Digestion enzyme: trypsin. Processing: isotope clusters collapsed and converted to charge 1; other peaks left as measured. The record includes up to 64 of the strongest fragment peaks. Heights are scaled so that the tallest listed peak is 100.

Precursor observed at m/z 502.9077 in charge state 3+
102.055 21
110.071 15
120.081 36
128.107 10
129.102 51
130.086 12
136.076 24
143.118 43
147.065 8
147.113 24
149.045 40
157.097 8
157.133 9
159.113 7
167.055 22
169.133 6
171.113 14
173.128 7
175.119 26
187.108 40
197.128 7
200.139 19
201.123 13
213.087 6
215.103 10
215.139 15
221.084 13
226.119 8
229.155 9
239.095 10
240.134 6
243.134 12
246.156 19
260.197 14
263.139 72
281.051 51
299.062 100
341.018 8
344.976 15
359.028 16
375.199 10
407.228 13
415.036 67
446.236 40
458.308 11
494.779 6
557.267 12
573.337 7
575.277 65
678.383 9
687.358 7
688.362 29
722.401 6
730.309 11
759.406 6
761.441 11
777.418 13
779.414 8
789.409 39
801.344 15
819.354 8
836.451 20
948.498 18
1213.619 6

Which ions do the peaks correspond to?
y1 +R: 175.119
y2 +A: 246.156
y3 +E: 375.199
y4 +A: 446.236
y5 +E: 575.277
y6 +L: 688.362
y7 +A: 759.406
b7: 819.354
y5-H2O: 557.267
b2-H2O: 240.134
b6-H2O: 730.309
b7-H2O: 801.344
a1: 102.055

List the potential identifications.
EKM[Oxidation]DLDALEAEAR
P(correct): 99%
Also possible: none

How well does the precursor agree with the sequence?
Theoretical m/z = 502.9083, thus error = -1.3 ppm.

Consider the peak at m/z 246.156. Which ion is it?
It is y2 at m/z 246.156: the last 2 residues (AR), charge 1+.